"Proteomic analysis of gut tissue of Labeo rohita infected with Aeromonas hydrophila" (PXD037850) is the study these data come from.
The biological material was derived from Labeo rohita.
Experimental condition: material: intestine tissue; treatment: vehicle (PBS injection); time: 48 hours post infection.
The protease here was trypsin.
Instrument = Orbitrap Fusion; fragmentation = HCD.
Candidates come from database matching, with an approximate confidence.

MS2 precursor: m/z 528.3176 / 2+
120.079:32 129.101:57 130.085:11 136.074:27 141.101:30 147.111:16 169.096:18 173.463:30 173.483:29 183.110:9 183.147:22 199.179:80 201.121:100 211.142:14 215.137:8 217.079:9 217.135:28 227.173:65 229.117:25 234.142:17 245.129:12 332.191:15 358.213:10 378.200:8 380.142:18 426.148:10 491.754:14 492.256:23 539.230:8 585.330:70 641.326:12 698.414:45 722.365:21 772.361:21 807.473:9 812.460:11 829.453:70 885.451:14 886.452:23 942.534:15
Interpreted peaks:
| m/z | ion |
|---|---|
| 129.101 | y1-H2O |
| 130.085 | y1-NH3 |
| 147.111 | y1 |
| 199.179 | a2 |
| 227.173 | b2 |
| 332.191 | y4 |
| 358.213 | b3 |
| 585.330 | y7 |
| 698.414 | y8 |
| 829.453 | y9 |
| 942.534 | y10 |
Likeliest peptide: ILMIGPVGAGK
Conf.: 99%
Molecular formula: C48H86N12O12S; Error: -0.2 ppm; Bond coverage: 6 of 10; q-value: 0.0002; Observed mass: 1054.621 Da